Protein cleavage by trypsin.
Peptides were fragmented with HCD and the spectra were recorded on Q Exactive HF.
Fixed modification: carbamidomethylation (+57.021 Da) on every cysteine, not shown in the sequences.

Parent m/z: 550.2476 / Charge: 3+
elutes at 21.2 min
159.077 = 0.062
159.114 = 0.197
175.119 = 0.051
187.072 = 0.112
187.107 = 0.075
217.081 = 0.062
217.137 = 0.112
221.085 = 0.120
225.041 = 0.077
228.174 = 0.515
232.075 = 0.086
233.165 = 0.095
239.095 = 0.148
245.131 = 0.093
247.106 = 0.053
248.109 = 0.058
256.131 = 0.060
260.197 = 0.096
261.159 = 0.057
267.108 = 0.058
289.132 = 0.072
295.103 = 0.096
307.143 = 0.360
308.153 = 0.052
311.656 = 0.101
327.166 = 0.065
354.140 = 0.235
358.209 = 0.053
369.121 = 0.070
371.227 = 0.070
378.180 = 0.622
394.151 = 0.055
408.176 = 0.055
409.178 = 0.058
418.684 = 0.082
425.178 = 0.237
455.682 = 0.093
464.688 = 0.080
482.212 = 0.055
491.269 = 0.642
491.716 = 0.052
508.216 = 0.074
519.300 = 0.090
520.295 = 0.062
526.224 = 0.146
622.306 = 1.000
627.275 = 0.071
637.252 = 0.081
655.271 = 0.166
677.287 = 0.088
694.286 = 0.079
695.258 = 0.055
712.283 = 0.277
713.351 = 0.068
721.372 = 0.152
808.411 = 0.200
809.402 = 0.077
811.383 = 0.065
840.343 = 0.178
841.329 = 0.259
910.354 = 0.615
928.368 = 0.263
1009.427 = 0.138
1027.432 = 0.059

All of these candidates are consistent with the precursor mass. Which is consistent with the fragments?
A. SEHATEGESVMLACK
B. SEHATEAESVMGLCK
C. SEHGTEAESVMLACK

(A)

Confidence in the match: very high
Marked peaks: int(EG-CO) at 159.077, int(SV-CO) at 159.114, int(EG) at 187.072, int(SV) at 187.107, b2 at 217.081, int(ML-CO) at 217.137, int(AC) at 232.075, int(ML) at 245.131, int(EH) at 267.108, y2-H2O at 289.132, y2 at 307.143, y5^2 at 311.656, b3 at 354.140, y3 at 378.180, b4 at 425.178, b9-H2O^2 at 455.682, b9^2 at 464.688, y4 at 491.269, b5-H2O at 508.216, b5 at 526.224, y5 at 622.306, b12-H2O^2 at 627.275, b6-H2O at 637.252, b6 at 655.271, b7-H2O at 694.286, b7 at 712.283, y6 at 721.372, y7 at 808.411, b8 at 841.329, b9-H2O at 910.354, b9 at 928.368, b10-H2O at 1009.427, b10 at 1027.432